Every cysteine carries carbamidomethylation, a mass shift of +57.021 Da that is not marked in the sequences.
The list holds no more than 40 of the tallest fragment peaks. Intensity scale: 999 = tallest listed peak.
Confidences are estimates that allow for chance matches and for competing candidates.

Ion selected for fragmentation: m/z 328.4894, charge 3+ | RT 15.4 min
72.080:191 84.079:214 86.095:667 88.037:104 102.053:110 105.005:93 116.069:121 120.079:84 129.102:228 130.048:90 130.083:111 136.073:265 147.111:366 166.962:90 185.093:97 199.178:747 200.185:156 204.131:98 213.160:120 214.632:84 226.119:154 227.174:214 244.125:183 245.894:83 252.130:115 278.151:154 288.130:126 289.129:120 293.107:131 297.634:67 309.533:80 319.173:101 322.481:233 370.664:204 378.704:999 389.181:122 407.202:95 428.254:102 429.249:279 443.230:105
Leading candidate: DKFGEEMK - 99%
Elemental formula: C42H66N10O15S; Theoretical neutral mass: 982.4430 Da; Explained intensity: 34%; Cleavages seen: 4 of 7; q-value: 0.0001; Protein: Adenosine kinase (L484_013051, W9SI26); Precursor neutral mass: 982.446 Da; Stretches of unproven order: D1-K2, F3-E5
Peaks accounted for: y1 at 147.111, parent-H2O³⁺ at 322.481, y1-H2O at 129.102, immonium K-NH3 at 84.079, y6²⁺ at 370.664, b2 at 244.125, y2 at 278.151, b2-H2O at 226.119, y5-H2O²⁺ at 288.130, y3-H2O at 389.181, b5²⁺ at 289.129, y1-NH3 at 130.083, immonium E at 102.053, a1 at 88.037, y3 at 407.202, immonium F at 120.079

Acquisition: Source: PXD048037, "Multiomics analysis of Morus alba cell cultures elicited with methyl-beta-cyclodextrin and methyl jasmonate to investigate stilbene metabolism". Sample species: Morus alba. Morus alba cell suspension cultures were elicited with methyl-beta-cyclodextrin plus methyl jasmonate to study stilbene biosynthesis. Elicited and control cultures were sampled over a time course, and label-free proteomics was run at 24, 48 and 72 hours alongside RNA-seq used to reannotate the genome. Sample details: material: suspension culture cells; extract: total protein, phenol extraction, tryptic digest. Proteins were proteolysed with trypsin. Instrument = 6550 iFunnel Q-TOF LC/MS; fragmentation = CID.